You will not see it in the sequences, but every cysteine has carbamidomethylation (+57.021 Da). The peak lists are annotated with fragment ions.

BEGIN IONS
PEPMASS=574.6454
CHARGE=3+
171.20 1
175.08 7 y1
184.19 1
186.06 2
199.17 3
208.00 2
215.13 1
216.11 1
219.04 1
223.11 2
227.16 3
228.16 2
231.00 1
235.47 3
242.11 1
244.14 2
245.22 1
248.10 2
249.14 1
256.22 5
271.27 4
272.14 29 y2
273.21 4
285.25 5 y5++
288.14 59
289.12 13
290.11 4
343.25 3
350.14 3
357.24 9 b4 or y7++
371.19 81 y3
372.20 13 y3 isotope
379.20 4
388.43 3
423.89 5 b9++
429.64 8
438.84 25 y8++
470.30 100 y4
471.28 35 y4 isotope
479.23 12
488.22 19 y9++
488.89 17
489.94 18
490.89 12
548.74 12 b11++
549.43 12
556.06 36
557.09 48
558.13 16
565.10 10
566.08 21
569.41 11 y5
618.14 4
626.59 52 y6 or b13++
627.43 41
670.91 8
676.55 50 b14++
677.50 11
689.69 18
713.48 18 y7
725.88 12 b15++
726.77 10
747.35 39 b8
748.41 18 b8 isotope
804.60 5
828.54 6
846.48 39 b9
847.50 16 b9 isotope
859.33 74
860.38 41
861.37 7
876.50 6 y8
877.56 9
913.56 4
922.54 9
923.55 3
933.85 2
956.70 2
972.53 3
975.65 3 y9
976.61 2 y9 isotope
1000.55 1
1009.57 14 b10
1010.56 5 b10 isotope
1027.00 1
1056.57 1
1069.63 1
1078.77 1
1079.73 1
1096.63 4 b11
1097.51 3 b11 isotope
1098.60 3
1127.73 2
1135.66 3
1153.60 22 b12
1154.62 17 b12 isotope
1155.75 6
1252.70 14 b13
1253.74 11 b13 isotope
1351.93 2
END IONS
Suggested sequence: LGEGSFGVVYSGVVVPR, probability 99%
Bonds covered: 9 of 16 | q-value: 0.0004 | Precursor neutral mass: 1720.914 Da | Order not shown by the fragments: L1-V8

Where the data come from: The sample analysed here came from Populus tremula x Populus alba. Sample conditions: strain: INRA 717-1B4; material: leaf; extract: chitin bead affinity pull-down, SDS-PAGE gel slice in-gel tryptic digest. The proteins underwent trypsin digestion. The peptides were measured on LTQ Orbitrap Velos. MS2 resolution: low (0.5 m/z tolerance).